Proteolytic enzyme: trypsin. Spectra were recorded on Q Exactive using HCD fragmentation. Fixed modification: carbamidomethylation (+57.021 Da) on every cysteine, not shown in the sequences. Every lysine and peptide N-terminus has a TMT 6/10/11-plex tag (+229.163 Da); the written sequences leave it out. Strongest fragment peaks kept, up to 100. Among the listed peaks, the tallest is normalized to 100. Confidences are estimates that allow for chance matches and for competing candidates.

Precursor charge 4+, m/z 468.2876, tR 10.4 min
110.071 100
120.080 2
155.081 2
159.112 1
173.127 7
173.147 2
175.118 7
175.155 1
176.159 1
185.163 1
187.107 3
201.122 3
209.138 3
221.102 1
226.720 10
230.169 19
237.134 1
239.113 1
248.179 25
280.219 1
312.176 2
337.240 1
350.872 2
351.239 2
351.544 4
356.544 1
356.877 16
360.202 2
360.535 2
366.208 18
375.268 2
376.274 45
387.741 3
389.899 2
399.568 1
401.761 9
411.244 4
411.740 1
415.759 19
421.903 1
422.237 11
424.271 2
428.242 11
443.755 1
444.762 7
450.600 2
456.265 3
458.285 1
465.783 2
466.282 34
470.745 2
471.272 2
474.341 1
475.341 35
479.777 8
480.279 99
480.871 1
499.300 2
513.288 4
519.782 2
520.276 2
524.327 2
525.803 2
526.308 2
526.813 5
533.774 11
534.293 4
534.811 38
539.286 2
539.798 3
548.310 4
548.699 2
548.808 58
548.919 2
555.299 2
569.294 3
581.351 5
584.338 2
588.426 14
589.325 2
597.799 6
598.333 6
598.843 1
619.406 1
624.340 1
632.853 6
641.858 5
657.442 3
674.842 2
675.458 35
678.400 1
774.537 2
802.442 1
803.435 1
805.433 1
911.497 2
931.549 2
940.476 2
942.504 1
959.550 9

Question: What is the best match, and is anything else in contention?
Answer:
#1 KNEEHVSLVK | 99%

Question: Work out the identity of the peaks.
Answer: Imm-H at 110.07; b4(2+) at 480.28; b5(2+) at 548.81; y1 at 376.27; y4 at 675.46; y2 at 475.34; b3(2+) at 415.76; cleaved tag at 230.17; b5(3+) at 366.21; y3 at 588.43; b7(3+) at 428.24; b4 at 959.55; SL-CO internal at 173.13; b7-H2O(2+) at 632.85; b7(2+) at 641.86; SL internal at 201.12; VS internal at 187.11; b5-H2O(2+) at 539.80; y4-H2O at 657.44; HV-CO internal at 209.14; b2(2+) at 351.24; a4 at 931.55; b4-H2O(2+) at 471.27; VS-CO internal at 159.11; HV internal at 237.13